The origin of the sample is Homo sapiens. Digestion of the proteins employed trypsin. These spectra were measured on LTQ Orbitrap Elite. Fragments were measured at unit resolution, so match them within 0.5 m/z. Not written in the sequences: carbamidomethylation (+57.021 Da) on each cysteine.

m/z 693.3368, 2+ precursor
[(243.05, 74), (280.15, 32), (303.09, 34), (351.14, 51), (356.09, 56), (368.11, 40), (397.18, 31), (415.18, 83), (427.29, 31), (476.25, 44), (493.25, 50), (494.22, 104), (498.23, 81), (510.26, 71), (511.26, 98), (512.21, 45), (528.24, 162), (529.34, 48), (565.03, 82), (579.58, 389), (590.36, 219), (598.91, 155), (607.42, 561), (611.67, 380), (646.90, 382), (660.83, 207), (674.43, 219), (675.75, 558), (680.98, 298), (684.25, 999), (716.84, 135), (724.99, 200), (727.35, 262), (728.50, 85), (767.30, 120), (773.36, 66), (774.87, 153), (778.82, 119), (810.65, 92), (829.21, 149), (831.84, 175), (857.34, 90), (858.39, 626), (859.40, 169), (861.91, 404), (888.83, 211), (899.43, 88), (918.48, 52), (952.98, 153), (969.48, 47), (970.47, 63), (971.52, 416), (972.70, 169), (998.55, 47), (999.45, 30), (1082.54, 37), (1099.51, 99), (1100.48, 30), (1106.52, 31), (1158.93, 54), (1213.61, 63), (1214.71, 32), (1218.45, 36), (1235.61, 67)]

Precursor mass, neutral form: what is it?
Subtract 1.00728 from the m/z and multiply the result by 2: 1384.659 Da.

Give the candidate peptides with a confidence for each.
TANQLMNDFAEK[Label:2H(4)]
Confidence in the match: 99%

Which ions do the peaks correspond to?
280.15 -> y2; 351.14 -> y3; 498.23 -> y4; 727.35 -> y6; 858.39 -> y7; 971.52 -> y8; 1099.51 -> y9; 1213.61 -> y10; 607.42 -> y10^2; 415.18 -> b4; 528.24 -> b5; 773.36 -> b7; 1106.52 -> b10; 1235.61 -> b11; 1082.54 -> y9-NH3; 397.18 -> b4-H2O; 510.26 -> b5-H2O; 511.26 -> b5-NH3; 1218.45 -> b11-NH3; 684.25 -> precursor-H2O^2; 512.21 -> b5-NH3 iso1; 529.34 -> b5 iso1; 728.50 -> y6 iso1; 859.40 -> y7 iso1; 972.70 -> y8 iso1; 1100.48 -> y9 iso1; 1214.71 -> y10 iso1

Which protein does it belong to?
DNA repair protein RAD50 (RAD50, Q92878), residues 410 to 421.

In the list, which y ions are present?
y2, y3, y4, y6, y7, y8, y9 and y10.

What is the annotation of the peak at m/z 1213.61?
The identity of the m/z 1213.61 peak is y10: the last 10 residues (NQLMNDFAEK), charge 1+.

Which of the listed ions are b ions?
b4, b5, b7, b10 and b11.